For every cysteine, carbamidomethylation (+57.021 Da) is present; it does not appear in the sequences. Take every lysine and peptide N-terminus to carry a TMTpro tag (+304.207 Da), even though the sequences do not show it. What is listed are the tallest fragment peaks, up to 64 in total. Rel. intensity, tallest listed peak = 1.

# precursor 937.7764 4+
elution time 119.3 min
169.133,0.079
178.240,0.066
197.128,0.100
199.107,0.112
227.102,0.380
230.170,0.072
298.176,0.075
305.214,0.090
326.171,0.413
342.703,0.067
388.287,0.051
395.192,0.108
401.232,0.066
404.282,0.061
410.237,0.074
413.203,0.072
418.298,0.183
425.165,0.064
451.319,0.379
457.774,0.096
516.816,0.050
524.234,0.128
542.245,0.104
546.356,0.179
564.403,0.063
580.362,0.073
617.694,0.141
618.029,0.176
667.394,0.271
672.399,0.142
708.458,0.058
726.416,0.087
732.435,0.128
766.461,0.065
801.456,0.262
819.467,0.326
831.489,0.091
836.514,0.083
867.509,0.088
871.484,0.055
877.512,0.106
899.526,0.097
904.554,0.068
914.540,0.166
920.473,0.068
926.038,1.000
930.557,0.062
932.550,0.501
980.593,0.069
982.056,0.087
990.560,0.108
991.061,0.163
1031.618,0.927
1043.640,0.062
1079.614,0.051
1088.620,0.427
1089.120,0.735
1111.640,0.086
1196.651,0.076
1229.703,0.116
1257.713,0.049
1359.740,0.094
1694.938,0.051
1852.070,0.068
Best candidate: IQWSIVPEVSEPVEPPKEDLTVSEK, almost certain
Mods: only the fixed ones | Elemental formula: C152[13C]21H278N32[15N]6O52 | Calculated monoisotopic mass: 3747.0804 Da | Error: -1.0 ppm | Intensity explained: 79% | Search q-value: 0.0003 | Protein: GRAM domain-containing protein 4 (GRAMD4, Q6IC98) | Location: 274-298 | Taxon: Homo sapiens | Residues whose order the peaks leave open: P7-E8, S10-E11, P12-V13, P16-D19
Peak identities: int(VP-CO) = 169.13, int(VP) = 197.13, int(PE-CO) = 199.11, int(PE) = 227.10, tag ion = 305.21, int(VPE) = 326.17, int(PEVS) = 413.20, b1 = 418.30, y1 = 451.32, int(PEVSE) = 542.25, b2 = 546.36, y2 = 580.36, y11+++ = 617.69, y11+++ iso1 = 618.03, y3 = 667.39, b3 = 732.44, y4 = 766.46, b4-H2O = 801.46, b4 = 819.47, y5 = 867.51, int(PPKED) = 871.48, y10++ = 877.51, a5 = 904.55, b5-H2O = 914.54, y11++ = 926.04, b5 = 932.55, y6 = 980.59, y12++ = 990.56, y12++ iso1 = 991.06, b6 = 1031.62, y14-H2O++ = 1079.61, y14++ = 1088.62, y14++ iso1 = 1089.12, b7-NH3 = 1111.64, y16++ = 1196.65, b8 = 1257.71

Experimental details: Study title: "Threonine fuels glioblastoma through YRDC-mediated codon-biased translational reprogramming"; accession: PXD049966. The sample was prepared from Homo sapiens. The study asks how threonine and the tRNA t6A-modifying enzyme YRDC support elevated translation in glioblastoma stem cells. Proteomes of patient-derived glioblastoma stem cells grown in control or threonine-altered medium were compared using multiplexed TMTpro labelling. Experimental condition: strain: GSC456; material: glioblastoma stem cells; health: glioblastoma; fraction: 04. Protein digestion was performed with trypsin. Spectra were acquired by HCD fragmentation; the instrument was Orbitrap Fusion Lumos.